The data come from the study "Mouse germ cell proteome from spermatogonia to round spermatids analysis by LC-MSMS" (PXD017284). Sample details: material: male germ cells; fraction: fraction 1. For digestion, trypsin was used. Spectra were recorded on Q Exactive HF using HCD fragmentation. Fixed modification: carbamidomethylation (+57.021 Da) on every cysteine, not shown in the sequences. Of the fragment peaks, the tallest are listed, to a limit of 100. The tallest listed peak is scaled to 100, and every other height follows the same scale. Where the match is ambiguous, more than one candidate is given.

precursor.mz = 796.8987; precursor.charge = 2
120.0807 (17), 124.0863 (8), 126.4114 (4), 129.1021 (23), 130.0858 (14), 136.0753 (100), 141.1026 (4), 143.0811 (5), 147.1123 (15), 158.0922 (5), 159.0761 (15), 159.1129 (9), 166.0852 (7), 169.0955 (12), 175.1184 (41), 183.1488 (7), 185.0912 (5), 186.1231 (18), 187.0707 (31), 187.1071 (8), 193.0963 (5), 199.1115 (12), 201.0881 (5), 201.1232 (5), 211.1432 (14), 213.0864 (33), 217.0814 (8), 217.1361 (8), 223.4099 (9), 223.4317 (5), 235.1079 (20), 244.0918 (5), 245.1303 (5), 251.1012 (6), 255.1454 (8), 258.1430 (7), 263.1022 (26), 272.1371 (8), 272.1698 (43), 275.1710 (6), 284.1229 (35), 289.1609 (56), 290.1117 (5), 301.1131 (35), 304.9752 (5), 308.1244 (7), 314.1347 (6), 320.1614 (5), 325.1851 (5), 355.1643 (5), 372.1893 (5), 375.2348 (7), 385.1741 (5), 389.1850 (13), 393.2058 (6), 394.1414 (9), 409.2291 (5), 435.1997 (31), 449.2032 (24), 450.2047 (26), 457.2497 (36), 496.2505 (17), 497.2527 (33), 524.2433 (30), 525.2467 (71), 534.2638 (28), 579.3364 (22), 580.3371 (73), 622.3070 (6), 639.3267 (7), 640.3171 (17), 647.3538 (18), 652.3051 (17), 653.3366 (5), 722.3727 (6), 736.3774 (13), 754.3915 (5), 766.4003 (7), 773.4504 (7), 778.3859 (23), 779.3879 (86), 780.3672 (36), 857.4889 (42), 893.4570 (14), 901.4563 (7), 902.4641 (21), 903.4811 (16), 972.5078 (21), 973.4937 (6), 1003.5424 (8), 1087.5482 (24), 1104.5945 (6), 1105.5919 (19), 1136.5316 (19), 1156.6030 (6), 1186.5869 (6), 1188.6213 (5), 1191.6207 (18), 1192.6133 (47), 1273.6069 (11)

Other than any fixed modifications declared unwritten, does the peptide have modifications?
No modifications to list.

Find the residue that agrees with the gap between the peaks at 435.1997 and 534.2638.
Here the gap is 99.0641, a match for valine (V) with its residue mass of 99.0684.

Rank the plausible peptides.
1. VGYSVDDPLLVCQK (prob. 99%)

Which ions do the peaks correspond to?
136.0753 = imm. Y, 857.4889 = y7, 435.1997 = y3, 534.2638 = y4, 1087.5482 = y9, 129.1021 = a2, 972.5078 = y8, 647.3538 = y5, 147.1123 = y1, 130.0858 = y1-NH3, 389.1850 = b4-H2O, 258.1430 = y2-NH3, 275.1710 = y2, 320.1614 = b3

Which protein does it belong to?
Zinc finger CCCH domain-containing protein 3 (Zc3h3, Q8CHP0), residues 181 to 194.

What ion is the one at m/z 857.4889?
m/z 857.4889 corresponds to y7, i.e. the last 7 residues (PLLVCQK), charge 1+.

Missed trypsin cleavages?
Count: 0.